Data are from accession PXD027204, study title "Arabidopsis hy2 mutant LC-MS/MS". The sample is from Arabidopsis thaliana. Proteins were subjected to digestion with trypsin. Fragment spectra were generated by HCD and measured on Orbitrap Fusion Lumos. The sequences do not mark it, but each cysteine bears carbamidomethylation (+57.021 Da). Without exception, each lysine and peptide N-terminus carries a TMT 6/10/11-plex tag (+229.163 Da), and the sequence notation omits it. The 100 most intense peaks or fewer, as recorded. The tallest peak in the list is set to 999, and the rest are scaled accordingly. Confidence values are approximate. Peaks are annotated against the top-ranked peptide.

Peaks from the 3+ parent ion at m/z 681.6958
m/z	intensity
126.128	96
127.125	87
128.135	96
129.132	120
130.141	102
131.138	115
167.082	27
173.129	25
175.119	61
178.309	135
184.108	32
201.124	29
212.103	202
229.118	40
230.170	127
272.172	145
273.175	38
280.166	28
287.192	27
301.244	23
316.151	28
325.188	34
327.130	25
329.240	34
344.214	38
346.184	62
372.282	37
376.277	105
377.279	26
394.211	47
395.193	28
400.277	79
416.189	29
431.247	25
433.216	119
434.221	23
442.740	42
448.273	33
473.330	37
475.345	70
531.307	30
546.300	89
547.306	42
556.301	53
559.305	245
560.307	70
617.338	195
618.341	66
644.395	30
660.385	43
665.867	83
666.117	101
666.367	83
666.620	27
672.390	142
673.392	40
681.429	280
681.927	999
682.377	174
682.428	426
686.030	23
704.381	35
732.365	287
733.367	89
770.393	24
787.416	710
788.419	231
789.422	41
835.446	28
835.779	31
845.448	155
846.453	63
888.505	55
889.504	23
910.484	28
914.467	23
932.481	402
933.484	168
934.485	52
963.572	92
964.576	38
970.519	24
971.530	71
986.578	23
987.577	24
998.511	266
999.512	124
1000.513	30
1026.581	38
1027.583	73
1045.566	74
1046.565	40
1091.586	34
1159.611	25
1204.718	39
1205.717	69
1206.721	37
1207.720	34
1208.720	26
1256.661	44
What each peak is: y1 +R (175.12), y3 +GN (346.18), y4 +S (433.22), y5 +L (546.30), y6 +A (617.34), y7 +D (732.37), y8 +L (845.45), y9 +S (932.48), y10 +I (1045.57), y11 +N (1159.61), y12 +P (1256.66), b1 +N (344.21), b2 +S (431.25), b3 +Q (559.31), b4 +I (672.39), b5 +D (787.42), b7 +PN (998.51), y4-NH3 (416.19), y9-H2O (914.47), b5-NH3 (770.39), a3 (531.31), a4 (644.40), a7 (970.52), IS-CO internal (173.13), PN-CO internal (184.11), IS internal (201.12), PN internal (212.10), ID internal (229.12), SLD internal (316.15), PNI internal (325.19), DPN internal (327.13), whole tag (230.17), reporter (126.13), reporter (127.13), reporter (128.14), reporter (129.13), reporter (130.14), reporter (131.14), y4 M+1 (434.22), y5 M+1 (547.31), b3 M+1 (560.31), y6 M+1 (618.34), b4 M+1 (673.39), y7 M+1 (733.37), b5 M+1 (788.42), b5 M+2 (789.42), y8 M+1 (846.45), y9 M+1 (933.48), y9 M+2 (934.49), b7 M+1 (999.51), b7 M+2 (1000.51), y10 M+1 (1046.57)
Matches:
1. NSQIDPNISLDALSGNR 99%
Modifications: only the fixed ones; Precursor mass error: +3.0 ppm; Matched intensity: 57%; Cleavages seen: 15 of 16; Observed mass: 2042.066 Da; Order not fixed by the main ion series: G15-N16